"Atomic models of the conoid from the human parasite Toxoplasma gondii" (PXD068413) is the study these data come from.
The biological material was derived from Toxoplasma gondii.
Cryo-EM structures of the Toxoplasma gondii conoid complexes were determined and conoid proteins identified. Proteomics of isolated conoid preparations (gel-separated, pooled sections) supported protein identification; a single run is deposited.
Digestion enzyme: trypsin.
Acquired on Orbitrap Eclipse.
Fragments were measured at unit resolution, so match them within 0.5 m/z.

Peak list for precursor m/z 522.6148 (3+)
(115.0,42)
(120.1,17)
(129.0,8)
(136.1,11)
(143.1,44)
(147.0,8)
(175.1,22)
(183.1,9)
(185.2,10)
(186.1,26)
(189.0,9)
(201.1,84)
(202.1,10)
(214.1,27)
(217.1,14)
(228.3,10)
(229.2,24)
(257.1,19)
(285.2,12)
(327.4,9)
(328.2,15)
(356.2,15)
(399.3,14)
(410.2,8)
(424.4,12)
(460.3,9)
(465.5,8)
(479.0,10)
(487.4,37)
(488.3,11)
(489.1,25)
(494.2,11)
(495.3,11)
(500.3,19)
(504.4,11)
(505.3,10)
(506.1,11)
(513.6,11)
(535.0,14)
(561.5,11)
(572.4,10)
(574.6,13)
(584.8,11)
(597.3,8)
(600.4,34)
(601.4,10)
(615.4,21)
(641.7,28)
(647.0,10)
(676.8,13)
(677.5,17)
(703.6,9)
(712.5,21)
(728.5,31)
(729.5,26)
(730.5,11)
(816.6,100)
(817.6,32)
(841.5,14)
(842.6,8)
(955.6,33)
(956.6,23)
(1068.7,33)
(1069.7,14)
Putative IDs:
#1 AAAANVINLLDHTDK, probability 0.99
Mods: none
Formula: C67H112N20O23
Calculated mass: 1564.8209 Da
Share of listed intensity explained: 29%
Protein: Pre-mRNA-processing factor 19 (TGME49_320210, A0A125YIX7)
Organism: Toxoplasma gondii
Observed mass: 1564.823 Da
Assignments:
(115.0,42) n/a
(120.1,17) n/a
(129.0,8) n/a
(136.1,11) n/a
(143.1,44) b2
(147.0,8) n/a
(175.1,22) n/a
(183.1,9) n/a
(185.2,10) n/a
(186.1,26) n/a
(189.0,9) n/a
(201.1,84) n/a
(202.1,10) n/a
(214.1,27) n/a
(217.1,14) n/a
(228.3,10) n/a
(229.2,24) n/a
(257.1,19) n/a
(285.2,12) b4
(327.4,9) n/a
(328.2,15) n/a
(356.2,15) n/a
(399.3,14) b5
(410.2,8) n/a
(424.4,12) n/a
(460.3,9) n/a
(465.5,8) n/a
(479.0,10) n/a
(487.4,37) n/a
(488.3,11) n/a
(489.1,25) n/a
(494.2,11) n/a
(495.3,11) n/a
(500.3,19) y4
(504.4,11) n/a
(505.3,10) n/a
(506.1,11) n/a
(513.6,11) n/a
(535.0,14) y9^2
(561.5,11) n/a
(572.4,10) n/a
(574.6,13) n/a
(584.8,11) y10^2
(597.3,8) y5-18
(600.4,34) n/a
(601.4,10) n/a
(615.4,21) y5
(641.7,28) y11^2
(647.0,10) n/a
(676.8,13) n/a
(677.5,17) n/a
(703.6,9) y13-18^2
(712.5,21) y13^2
(728.5,31) y6
(729.5,26) n/a
(730.5,11) n/a
(816.6,100) n/a
(817.6,32) n/a
(841.5,14) y7
(842.6,8) y7 iso1
(955.6,33) y8
(956.6,23) y8 iso1
(1068.7,33) y9
(1069.7,14) y9 iso1